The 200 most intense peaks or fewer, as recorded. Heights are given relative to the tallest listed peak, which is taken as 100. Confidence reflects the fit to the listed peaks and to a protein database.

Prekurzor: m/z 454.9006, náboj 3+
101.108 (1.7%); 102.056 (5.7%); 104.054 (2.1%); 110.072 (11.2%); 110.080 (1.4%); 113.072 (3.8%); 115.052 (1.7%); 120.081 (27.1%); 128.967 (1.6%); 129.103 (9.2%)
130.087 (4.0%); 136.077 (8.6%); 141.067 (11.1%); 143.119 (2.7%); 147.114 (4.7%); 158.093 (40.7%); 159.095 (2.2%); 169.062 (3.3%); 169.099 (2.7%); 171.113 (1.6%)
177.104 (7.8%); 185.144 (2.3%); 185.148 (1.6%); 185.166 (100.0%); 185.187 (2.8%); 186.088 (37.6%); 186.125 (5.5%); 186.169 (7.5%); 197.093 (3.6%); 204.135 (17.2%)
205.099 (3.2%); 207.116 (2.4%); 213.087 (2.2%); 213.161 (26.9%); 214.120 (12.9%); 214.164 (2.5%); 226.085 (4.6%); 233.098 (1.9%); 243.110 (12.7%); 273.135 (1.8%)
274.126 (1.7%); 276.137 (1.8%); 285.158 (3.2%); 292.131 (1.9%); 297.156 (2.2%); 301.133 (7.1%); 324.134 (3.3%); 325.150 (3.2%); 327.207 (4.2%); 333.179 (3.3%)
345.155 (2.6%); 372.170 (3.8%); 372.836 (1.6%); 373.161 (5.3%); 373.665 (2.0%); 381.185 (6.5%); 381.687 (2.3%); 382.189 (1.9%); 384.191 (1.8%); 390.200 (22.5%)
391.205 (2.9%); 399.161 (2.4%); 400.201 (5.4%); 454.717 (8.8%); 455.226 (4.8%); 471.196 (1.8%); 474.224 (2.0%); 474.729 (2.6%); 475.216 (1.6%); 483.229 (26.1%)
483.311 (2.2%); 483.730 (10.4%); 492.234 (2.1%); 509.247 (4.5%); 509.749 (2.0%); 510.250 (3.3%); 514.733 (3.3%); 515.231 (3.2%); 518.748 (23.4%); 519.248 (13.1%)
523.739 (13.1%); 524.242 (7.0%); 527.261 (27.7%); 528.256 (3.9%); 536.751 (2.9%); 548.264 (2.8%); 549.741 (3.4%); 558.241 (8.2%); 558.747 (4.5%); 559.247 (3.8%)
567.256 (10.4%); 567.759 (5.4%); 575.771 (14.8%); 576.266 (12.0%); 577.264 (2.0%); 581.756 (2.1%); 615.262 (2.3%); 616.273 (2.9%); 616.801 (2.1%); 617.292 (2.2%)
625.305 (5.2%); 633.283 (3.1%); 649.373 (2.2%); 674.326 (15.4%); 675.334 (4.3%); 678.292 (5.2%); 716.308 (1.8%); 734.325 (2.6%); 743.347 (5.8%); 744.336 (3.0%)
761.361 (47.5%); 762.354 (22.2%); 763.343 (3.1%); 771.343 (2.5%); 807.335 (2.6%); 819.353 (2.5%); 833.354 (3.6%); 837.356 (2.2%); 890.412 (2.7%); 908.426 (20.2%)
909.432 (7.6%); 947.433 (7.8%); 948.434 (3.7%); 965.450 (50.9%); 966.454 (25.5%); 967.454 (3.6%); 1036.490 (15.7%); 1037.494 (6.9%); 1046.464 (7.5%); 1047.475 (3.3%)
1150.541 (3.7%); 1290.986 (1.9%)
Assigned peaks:
mz,ion
147.114,y1
204.135,y2
333.179,y3
390.200,y4
527.261,y5
674.326,y6
761.361,y7
381.185,y7 2+
908.426,y8
965.450,y9
483.229,y9 2+
1036.490,y10
518.748,y10 2+
1150.541,y11
575.771,y11 2+
625.305,y12 2+
213.161,b2
327.207,b3
129.103,y1-H2O
130.087,y1-NH3
186.125,y2-H2O
509.247,y5-H2O
743.347,y7-H2O
744.336,y7-NH3
890.412,y8-H2O
474.224,y9-H2O 2+
567.256,y11-NH3 2+
185.166,a2
158.093,int(NA-CO)
177.104,int(GF-CO)
186.088,int(NA)
205.099,int(GF)
214.120,int(VN)
243.110,int(NAG)
276.137,int(AGF)
285.158,int(VNA)
292.131,int(GFS)
324.134,int(HGE)
372.170,int(SFH)
101.108,imm K
102.056,imm E
110.072,imm H
120.081,imm F
159.095,int(NA-CO) isotope
214.164,b2 isotope
381.687,y7 2+ isotope
382.189,y7 2+ 2nd isotope
391.205,y4 isotope
483.730,y9 2+ isotope
519.248,y10 2+ isotope
567.759,y11-NH3 2+ isotope
675.334,y6 isotope
909.432,y8 isotope
966.454,y9 isotope
967.454,y9 2nd isotope
1037.494,y10 isotope
Sequence: IVNAGFSFHGEGK, probability 0.99
PTMs: none
Theoretical neutral mass: 1361.6728 Da
Intensity explained: 72%
Bond coverage: 12 of 12
From protein: Aldo/keto reductase (C3Y92_07475, A0A4P6HKP2)
Residues: 144-156
Residues the ladder does not order: none

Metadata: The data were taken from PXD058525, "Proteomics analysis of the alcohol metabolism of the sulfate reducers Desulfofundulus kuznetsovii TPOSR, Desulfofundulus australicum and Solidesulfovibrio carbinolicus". Sample details: material: cells; genotype: wild type; treatment: electron donor: methanol; dose: 20 mM; medium: sulfate basal medium with cobalt and vitamin B12; time: mid-exponential phase. Proteins were subjected to digestion with trypsin. Acquired on Orbitrap Exploris 480 with HCD.